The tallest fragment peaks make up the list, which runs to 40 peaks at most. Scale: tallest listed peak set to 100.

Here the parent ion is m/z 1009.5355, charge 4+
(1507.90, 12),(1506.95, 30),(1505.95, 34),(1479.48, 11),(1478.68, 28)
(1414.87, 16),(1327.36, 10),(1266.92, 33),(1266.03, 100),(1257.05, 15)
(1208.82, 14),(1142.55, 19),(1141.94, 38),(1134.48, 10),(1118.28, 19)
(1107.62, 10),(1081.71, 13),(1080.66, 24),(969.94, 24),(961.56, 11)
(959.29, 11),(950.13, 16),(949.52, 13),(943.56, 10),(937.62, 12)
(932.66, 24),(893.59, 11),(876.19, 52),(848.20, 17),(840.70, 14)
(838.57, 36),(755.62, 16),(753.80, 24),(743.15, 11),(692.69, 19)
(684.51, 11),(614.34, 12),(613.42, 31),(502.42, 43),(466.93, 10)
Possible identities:
  (tmtpro)-ITVFDENADEASTAELSK(tmtpro)PTVQPWIAPPM(ox)PR | low, 60%
  anything else | low, 40%
What each peak is:
* 613.42 = y5
* 684.51 = y6
* 1080.66 = y9
* 1208.82 = y10
* 1505.95 = y13
* 753.80 = y13²⁺
* 969.94 = y14²⁺
* 1134.48 = y17²⁺
* 755.62 = b11²⁺
* 949.52 = b15²⁺
* 1266.03 = b18²⁺
* 1478.68 = b22²⁺
* 1257.05 = b18-H2O²⁺
* 614.34 = y5 isotope
* 1081.71 = y9 isotope
* 1506.95 = y13 isotope

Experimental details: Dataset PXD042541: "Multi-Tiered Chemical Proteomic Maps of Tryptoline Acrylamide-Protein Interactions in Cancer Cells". organism=Homo sapiens. Sample conditions: strain: Ramos; material: cells. The proteins had been digested by trypsin. Acquired with CID fragmentation. MS2 resolution: low (0.5 m/z tolerance).